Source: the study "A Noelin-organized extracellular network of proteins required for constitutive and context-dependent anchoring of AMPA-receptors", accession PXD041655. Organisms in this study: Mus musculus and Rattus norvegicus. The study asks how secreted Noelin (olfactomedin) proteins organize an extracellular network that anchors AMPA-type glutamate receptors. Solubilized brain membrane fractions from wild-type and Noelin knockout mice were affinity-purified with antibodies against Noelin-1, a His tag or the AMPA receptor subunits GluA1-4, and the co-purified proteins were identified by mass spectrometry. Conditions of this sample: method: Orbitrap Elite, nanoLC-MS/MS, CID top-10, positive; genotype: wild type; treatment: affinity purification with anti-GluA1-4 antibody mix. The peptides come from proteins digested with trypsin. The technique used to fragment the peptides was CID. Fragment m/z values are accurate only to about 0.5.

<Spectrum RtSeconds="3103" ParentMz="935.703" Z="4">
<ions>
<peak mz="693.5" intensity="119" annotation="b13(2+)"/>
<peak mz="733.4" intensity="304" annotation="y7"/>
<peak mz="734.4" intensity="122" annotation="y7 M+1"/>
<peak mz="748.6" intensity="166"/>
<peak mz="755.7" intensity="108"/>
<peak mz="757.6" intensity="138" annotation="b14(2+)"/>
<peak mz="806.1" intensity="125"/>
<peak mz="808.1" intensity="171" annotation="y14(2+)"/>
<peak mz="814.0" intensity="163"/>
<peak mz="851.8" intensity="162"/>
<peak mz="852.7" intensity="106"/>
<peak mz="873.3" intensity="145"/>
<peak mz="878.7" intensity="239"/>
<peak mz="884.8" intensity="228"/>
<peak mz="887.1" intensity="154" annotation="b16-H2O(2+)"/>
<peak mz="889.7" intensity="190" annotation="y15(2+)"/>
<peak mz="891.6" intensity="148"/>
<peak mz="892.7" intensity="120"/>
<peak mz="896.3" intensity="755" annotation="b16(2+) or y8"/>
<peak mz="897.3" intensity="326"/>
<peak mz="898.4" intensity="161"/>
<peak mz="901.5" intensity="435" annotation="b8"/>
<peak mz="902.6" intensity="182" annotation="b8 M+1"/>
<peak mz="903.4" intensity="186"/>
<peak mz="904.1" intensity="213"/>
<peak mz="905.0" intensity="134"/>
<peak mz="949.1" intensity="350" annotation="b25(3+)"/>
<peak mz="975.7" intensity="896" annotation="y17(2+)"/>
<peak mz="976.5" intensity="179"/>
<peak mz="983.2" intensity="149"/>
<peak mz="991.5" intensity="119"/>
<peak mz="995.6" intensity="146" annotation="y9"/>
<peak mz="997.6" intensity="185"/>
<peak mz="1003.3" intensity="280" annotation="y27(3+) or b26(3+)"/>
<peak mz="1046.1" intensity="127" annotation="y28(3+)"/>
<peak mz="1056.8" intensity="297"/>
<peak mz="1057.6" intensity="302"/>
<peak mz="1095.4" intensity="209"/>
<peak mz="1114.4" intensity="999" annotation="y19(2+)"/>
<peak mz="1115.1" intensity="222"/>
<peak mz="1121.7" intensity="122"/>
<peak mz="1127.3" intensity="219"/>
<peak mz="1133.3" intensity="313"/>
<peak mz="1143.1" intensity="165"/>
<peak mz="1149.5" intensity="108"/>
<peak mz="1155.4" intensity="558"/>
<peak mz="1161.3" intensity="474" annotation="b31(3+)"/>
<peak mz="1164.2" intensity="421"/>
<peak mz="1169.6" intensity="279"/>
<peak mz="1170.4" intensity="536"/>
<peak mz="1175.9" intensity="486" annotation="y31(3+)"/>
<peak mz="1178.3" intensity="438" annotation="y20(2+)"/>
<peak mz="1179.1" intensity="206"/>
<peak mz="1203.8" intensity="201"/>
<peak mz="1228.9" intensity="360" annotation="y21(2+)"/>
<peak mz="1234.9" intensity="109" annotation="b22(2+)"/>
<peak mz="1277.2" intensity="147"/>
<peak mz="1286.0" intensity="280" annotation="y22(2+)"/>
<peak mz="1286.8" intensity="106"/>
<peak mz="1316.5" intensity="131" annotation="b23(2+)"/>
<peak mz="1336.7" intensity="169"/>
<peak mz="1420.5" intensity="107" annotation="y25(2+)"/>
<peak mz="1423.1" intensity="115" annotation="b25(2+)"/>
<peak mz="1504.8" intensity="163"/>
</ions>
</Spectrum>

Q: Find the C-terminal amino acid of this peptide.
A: It is leucine or isoleucine (L/I).

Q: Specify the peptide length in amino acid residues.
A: A total of 33 residues.

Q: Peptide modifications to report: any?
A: Modifications to report: none.

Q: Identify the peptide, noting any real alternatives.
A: NTQNFKPAPATNTQNYATYREGYNVYGTESVKI (99%)

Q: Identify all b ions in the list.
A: b8, b13, b14, b22, b23, b25 and b31.

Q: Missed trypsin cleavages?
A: The count is 2, after R20 and K32.

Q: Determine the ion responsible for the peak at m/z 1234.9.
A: The signal at m/z 1234.9 is annotated b22(2+): the first 22 residues (NTQNFKPAPATNTQNYATYREG), charge 2+.